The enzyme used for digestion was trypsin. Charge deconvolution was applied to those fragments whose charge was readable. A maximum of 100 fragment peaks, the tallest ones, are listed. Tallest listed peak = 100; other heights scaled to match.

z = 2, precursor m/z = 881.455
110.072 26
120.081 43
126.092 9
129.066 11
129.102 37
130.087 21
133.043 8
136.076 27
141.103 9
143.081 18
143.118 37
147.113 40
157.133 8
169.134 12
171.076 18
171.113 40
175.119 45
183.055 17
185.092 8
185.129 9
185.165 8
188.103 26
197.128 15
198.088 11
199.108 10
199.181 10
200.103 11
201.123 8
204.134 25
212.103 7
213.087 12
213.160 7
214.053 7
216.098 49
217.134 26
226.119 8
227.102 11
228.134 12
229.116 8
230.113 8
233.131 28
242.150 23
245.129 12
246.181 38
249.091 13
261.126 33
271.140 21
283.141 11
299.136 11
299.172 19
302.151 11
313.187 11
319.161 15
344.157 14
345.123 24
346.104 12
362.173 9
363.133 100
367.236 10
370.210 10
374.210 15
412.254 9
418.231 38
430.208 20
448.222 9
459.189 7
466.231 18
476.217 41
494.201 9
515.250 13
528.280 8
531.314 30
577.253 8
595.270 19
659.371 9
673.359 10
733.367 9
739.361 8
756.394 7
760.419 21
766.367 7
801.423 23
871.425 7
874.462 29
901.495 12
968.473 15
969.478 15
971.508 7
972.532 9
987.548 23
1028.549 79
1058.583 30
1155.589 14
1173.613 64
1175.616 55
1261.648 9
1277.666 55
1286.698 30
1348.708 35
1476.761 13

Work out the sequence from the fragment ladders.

Precursor record: m/z 881.455 | charge 2+ | neutral mass 1760.895 Da.

y series read C-terminus first; origin at water plus a proton (19.018):
y1 147.113: +128.095 = K
y2 246.181: +99.068 = V
y4 418.231: +172.050 = tentatively D + G, order unknown
y5 531.314: +113.083 = L/I
y6 659.371: +128.057 = Q
y7 760.419: +101.048 = T
y8 874.462: +114.043 = N
y9 987.548: +113.086 = L/I
y10 1058.583: +71.035 = A
y11 1173.613: +115.030 = D
y12 1286.698: +113.085 = L/I
From the last y ion to the whole peptide (MH+): 475.20 = a stretch that the mass alone does not identify

Series: b; read from: N-terminus; start: a proton (1.007):
b2 216.098: +215.091 = tentatively N + T, or Q + S, order unknown
b3 363.133: +147.035 = M(+15.99)
b4 476.217: +113.084 = L/I

What the steps support is <215.091>M[Oxidation]LLDALNTQL<172.050>VK; they leave the rest open. Each L may be isoleucine.

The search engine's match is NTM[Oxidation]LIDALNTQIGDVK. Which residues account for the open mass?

215.091: NT, 215.091 by calculation
172.050: GD, 172.048 by calculation
Peptide mass: 1760.898 Da (calculated).

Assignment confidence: 0.99
Explained peaks:
147.113,y1
246.181,y2
418.231,y4
531.314,y5
659.371,y6
760.419,y7
874.462,y8
987.548,y9
1058.583,y10
1173.613,y11
1286.698,y12
216.098,b2
363.133,b3
476.217,b4
129.102,y1-H2O
130.087,y1-NH3
198.088,b2-H2O
299.136,b3-CH4SO
345.123,b3-H2O
346.104,b3-NH3
459.189,b4-NH3
871.425,b8-NH3
188.103,a2
448.222,a4
299.172,ALN internal
344.157,NTQ internal
362.173,TM[Oxidation]L internal
374.210,M[Oxidation]LI internal